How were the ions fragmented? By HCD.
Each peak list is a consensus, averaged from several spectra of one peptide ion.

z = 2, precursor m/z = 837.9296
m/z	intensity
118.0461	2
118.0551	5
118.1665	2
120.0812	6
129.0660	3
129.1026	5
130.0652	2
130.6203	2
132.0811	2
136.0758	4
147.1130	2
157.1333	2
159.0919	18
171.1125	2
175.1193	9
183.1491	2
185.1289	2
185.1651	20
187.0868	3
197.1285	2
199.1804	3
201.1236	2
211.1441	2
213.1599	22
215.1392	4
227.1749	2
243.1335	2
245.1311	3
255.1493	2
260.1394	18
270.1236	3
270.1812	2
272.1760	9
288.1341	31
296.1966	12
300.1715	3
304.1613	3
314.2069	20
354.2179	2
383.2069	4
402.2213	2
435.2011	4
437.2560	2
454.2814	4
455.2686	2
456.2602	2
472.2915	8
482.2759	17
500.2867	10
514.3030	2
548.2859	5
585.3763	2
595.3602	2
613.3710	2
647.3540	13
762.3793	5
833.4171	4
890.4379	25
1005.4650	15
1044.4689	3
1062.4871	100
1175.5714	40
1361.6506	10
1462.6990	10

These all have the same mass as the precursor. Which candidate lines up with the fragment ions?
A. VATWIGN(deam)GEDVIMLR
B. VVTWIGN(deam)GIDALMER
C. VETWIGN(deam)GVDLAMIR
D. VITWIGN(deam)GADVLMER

D
The counts of b and y ions that match are 3 for A, 4 for B, 1 for C and 17 for D.

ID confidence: 0.99
Assignments:
1062.4871 y(10)+
1175.5714 y(11)+
288.1341 int. TW
890.4379 y(8)+
213.1599 b(2)+
314.2069 b(3)+
185.1651 a(2)+
260.1394 int. TW-CO
159.0919 Imm-W
482.2759 b(4)-H2O+
1005.4650 y(9)+
647.3540 y(5)+
296.1966 b(3)-H2O+
500.2867 b(4)+
1462.6990 y(13)+
1361.6506 y(12)+
175.1193 y(1)+
272.1760 int. WI-CO
472.2915 a(4)+
548.2859 y(4)+
762.3793 y(6)+
215.1392 int. IT
435.2011 y(3)+
833.4171 y(7)+
300.1715 int. WI
270.1236 int. TW-H2O
1044.4689 y(10)-H2O+
245.1311 int. LM
129.0660 int. GA
304.1613 y(2)+
595.3602 b(5)-H2O+
514.3030 int. ITWI
613.3710 b(5)+
171.1125 int. IG
585.3763 a(5)+
197.1285 int. IT-H2O